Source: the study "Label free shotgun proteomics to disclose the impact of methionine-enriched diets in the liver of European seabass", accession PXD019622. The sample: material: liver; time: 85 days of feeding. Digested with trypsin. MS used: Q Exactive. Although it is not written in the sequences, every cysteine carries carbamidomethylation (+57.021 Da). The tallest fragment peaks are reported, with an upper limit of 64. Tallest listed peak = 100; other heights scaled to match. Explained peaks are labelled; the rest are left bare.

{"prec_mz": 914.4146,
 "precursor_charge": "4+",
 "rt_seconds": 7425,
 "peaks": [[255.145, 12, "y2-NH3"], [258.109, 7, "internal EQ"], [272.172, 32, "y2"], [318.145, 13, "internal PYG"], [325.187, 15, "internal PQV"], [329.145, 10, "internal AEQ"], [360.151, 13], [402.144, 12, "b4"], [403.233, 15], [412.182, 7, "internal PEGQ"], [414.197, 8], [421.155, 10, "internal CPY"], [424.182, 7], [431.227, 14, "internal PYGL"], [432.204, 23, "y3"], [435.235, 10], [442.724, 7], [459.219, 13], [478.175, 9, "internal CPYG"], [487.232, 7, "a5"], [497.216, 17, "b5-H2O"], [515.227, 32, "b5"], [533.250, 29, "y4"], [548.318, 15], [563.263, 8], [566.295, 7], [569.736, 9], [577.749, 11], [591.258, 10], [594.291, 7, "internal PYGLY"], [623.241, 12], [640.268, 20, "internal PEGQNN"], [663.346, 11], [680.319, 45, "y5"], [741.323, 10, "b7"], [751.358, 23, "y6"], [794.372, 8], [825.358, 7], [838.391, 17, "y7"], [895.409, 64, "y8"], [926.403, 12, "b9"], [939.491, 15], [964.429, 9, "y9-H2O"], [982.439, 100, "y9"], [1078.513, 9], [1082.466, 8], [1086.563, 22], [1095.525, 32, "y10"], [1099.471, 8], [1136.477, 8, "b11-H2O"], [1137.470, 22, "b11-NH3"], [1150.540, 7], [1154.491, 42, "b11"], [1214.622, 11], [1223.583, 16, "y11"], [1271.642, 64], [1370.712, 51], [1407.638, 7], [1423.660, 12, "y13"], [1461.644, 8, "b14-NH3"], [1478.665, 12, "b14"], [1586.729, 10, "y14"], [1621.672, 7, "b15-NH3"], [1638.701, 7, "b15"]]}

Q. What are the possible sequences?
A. CPGSLPEGQNNPQVCPYGLYAEQLSGSAFTCPR, high

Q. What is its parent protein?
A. Homogentisate 1,2-dioxygenase (HGD, E6ZIJ5), residues 21 to 53.